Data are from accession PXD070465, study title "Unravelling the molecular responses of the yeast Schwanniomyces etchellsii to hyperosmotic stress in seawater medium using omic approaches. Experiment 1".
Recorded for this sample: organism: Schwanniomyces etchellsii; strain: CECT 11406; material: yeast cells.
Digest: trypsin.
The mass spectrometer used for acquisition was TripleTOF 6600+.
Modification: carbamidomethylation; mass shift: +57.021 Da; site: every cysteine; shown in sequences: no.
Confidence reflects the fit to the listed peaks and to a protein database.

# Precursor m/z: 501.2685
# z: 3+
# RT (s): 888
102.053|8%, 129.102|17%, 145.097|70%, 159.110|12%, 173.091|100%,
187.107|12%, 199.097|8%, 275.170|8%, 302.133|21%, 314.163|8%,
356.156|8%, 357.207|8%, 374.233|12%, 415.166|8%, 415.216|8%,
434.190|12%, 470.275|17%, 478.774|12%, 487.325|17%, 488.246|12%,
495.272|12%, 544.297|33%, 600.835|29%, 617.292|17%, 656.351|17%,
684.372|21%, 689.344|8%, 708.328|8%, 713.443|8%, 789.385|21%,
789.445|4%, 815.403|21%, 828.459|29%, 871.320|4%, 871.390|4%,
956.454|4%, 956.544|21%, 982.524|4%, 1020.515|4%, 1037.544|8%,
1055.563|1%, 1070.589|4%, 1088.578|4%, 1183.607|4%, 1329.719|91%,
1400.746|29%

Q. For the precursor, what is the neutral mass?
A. Computed: 1500.784 Da. Method: (m/z − 1.00728) × 3.

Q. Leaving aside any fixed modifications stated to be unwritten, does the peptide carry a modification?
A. The answer is no.

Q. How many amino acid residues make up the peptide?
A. The peptide has 13 residues.

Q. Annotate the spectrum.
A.
129.10	y_1-18
145.10	a_2
173.09	b_2
275.17	y_2
302.13	b_3
357.21	y_6(2+)
374.23	y_3
415.22	b_4
478.77	y_8(2+)
487.33	y_4
495.27	parent-18(3+)
544.30	y_9(2+)
600.84	y_10(2+)
656.35	b_6-18
789.39	b_7
828.46	y_7
956.54	y_8
1329.72	y_11
1400.75	y_12

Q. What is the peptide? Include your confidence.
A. TAELMKDPELVQK (99%)

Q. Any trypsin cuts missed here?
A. Missed cleavages: 1; C-terminal to K6.